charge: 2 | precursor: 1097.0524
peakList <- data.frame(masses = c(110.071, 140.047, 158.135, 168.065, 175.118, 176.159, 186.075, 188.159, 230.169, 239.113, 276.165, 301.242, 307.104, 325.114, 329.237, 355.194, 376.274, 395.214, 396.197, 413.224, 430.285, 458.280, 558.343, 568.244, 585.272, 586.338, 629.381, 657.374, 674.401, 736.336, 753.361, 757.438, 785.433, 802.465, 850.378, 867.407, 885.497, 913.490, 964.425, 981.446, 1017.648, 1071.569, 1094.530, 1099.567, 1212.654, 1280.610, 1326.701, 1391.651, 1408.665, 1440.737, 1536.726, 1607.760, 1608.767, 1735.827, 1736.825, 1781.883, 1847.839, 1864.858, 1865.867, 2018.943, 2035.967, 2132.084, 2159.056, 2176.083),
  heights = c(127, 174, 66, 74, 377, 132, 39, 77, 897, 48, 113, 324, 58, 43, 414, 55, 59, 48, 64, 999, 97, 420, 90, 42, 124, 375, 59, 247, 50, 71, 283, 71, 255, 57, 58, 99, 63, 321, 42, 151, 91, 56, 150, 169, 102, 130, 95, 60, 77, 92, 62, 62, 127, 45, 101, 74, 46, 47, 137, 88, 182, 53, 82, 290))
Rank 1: [+229.1629]-VEQAQQWLNNPAGDHTR, probability 99%
Modifications: a TMT 6/10/11-plex tag on the N-terminus | Formula: C91[13C]4H146N29[15N]O30 | Theoretical neutral mass: 2192.0926 Da | Precursor mass error: -1.1 ppm | Share of listed intensity explained: 78% | Backbone bonds with an ion: 14 of 16 | Protein match: Vinculin (NEMVEDRAFT_v1g245872, A7SKI3) | Location: 386-402 | Precursor neutral mass: 2192.090 Da
Interpreted peaks:
175.118,y1
276.165,y2
413.224,y3
585.272,y5
753.361,y7
867.407,y8
981.446,y9
1094.530,y10
1280.610,y11
1408.665,y12
1536.726,y13
1607.760,y14
1735.827,y15
1864.858,y16
329.237,b1
458.280,b2
586.338,b3
657.374,b4
785.433,b5
913.490,b6
1099.567,b7
1212.654,b8
1326.701,b9
1440.737,b10
395.214,y3-H2O
396.197,y3-NH3
568.244,y5-NH3
736.336,y7-NH3
850.378,y8-NH3
964.425,y9-NH3
1391.651,y12-NH3
1847.839,y16-NH3
301.242,a1
430.285,a2
558.343,a3
629.381,a4
757.438,a5
885.497,a6
1071.569,a7
239.113,internal HT
110.071,immonium H
230.169,intact tag

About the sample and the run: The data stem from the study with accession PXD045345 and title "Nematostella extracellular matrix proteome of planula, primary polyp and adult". Sample organism: Nematostella vectensis. Sample conditions: material: decellularized mesoglea (extracellular matrix). Protease: trypsin. The spectra were recorded on Q Exactive.